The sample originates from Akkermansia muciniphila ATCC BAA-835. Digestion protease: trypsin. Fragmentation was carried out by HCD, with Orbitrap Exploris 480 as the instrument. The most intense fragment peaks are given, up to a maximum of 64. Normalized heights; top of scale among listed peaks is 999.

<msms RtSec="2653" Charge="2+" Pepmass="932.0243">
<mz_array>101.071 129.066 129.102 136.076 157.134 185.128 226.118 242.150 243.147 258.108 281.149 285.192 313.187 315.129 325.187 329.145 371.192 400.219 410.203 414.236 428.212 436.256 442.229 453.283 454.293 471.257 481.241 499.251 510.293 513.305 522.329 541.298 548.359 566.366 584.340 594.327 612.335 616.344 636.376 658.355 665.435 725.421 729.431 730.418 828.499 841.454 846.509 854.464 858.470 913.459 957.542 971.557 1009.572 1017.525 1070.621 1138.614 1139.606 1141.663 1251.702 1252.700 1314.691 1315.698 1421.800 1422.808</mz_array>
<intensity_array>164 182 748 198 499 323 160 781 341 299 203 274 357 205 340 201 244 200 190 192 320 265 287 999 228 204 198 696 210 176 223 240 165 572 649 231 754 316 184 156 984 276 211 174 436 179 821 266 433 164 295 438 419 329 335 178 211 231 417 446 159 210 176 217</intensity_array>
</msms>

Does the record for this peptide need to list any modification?
None.

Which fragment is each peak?
281.149 -> y2 | 522.329 -> y4 | 636.376 -> y5 | 846.509 -> y7 | 1009.572 -> y8 | 1138.614 -> y9 | 1251.702 -> y10 | 1421.800 -> y12 | 185.128 -> b2 | 242.150 -> b3 | 313.187 -> b4 | 442.229 -> b5 | 499.251 -> b6 | 612.335 -> b7 | 725.421 -> b8 | 854.464 -> b9 | 1017.525 -> b10 | 481.241 -> b6-H2O | 594.327 -> b7-H2O | 157.134 -> a2 | 285.192 -> a4 | 414.236 -> a5 | 471.257 -> a6 | 584.340 -> a7 | 258.108 -> internal-GAE | 315.129 -> internal-GAEG | 325.187 -> internal-PLN | 371.192 -> internal-LGAE | 453.283 -> internal-PLNK | 566.366 -> internal-PLNKL | 665.435 -> internal-PLNKLV | 136.076 -> imm. Y | 1252.700 -> y10 isotope | 1422.808 -> y12 isotope

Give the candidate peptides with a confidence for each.
ALGAEGIIEYPLNKLVY (high, 90%)

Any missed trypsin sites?
Yes: after K14 (1 in all).

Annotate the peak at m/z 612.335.
The peak at m/z 612.335 belongs to b7, i.e. the first 7 residues (ALGAEGI), charge 1+.

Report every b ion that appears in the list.
b2, b3, b4, b5, b6, b7, b8, b9 and b10.

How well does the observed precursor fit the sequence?
Expected m/z 932.0168; deviation +8.1 ppm.